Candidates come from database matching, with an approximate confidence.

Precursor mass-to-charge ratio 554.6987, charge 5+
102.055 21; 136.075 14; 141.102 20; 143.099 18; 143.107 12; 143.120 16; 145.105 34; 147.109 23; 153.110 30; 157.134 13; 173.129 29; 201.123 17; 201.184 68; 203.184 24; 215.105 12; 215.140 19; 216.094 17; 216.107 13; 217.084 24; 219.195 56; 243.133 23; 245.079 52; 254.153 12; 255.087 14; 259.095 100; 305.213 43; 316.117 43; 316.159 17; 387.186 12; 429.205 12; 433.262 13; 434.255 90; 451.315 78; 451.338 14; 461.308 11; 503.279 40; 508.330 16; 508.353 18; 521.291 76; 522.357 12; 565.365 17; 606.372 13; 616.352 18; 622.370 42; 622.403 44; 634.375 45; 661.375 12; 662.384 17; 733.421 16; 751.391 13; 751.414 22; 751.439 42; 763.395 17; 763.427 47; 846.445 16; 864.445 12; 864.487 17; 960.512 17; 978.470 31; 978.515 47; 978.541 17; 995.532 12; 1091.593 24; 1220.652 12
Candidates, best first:
- (+304.21)-ESLETNLEGLTVDEALEGNK(+304.21): weak
- (+304.21)-ESLETNLEGLTVDEAIEGNK(+304.21): weak
I/L variants: identical fragment masses.
Peak annotations for the leading candidate:
434.255: b1
451.315: y1
521.291: b2
978.515: b6
763.427: b4
634.375: b3
316.117: int. DEA
305.213: cleaved tag
503.279: b2-H2O
1091.593: b7
751.414: y4
102.055: immonium E
616.352: b3-H2O
960.512: b6-H2O
565.365: y2
733.421: y4-H2O
846.445: b5-H2O
606.372: a3
995.532: y16-NH3(2+)
1220.652: b8
864.445: b5

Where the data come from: Material from Arachis hypogaea was analysed. Experimental condition: run type: fraction series; material: shell; extract: high-pH reversed-phase peptide fraction; itraq channels: mixed treatment conditions. Protease: trypsin. MS instrument: TripleTOF 5600.